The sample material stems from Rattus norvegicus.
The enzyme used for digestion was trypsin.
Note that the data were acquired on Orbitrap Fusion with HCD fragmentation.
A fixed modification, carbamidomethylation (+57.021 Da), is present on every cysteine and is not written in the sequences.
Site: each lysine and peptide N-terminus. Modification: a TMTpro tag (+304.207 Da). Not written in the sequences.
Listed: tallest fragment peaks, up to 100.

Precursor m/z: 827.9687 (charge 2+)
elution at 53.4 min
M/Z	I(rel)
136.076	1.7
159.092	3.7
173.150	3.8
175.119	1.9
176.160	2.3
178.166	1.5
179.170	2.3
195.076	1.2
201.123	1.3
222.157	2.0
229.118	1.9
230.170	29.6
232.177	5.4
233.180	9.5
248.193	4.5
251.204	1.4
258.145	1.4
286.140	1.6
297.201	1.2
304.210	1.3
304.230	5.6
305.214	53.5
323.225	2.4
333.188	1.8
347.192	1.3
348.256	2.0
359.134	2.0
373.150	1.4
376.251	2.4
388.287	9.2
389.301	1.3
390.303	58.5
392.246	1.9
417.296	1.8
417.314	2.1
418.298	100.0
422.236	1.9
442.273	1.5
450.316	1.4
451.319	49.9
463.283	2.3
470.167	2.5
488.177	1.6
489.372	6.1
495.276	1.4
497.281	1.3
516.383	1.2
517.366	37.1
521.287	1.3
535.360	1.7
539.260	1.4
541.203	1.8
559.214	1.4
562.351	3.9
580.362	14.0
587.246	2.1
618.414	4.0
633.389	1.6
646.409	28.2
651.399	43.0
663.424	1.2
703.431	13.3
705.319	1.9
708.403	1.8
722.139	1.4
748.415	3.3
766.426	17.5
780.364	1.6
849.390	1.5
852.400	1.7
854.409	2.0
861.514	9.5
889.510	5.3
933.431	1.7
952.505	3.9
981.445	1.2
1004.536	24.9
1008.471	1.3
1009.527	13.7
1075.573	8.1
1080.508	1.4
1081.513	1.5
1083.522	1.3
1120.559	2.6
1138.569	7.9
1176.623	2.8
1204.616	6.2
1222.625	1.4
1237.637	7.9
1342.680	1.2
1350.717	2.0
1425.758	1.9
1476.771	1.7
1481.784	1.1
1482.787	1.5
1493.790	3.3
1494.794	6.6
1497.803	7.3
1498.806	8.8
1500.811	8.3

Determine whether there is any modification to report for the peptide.
None to report.

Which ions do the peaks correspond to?
159.092 [W immonium], 201.123 [internal-VE-CO], 229.118 [internal-VE], 286.140 [internal-VEG], 305.214 [tag ion], 359.134 [internal-GWD], 373.150 [internal-EGW], 390.303 [a1], 418.298 [b1], 451.319 [y1], 488.177 [internal-EGWD], 489.372 [a2], 517.366 [b2], 562.351 [y2-H2O], 580.362 [y2], 618.414 [a3], 633.389 [y3-H2O], 646.409 [b3], 651.399 [y3], 703.431 [b4], 748.415 [y4-H2O], 766.426 [y4], 861.514 [a5], 889.510 [b5], 952.505 [y5], 1004.536 [b6], 1009.527 [y6], 1075.573 [b7], 1120.559 [y7-H2O], 1138.569 [y7], 1176.623 [a8], 1204.616 [b8], 1237.637 [y8]

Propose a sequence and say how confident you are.
- IVEGWDAEK | almost certain

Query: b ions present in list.
b1, b2, b3, b4, b5, b6, b7 and b8.

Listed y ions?
y1, y2, y3, y4, y5, y6, y7 and y8.

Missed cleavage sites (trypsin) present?
There are none.

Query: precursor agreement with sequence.
The calculated m/z is 827.9684, so the error is +0.3 ppm.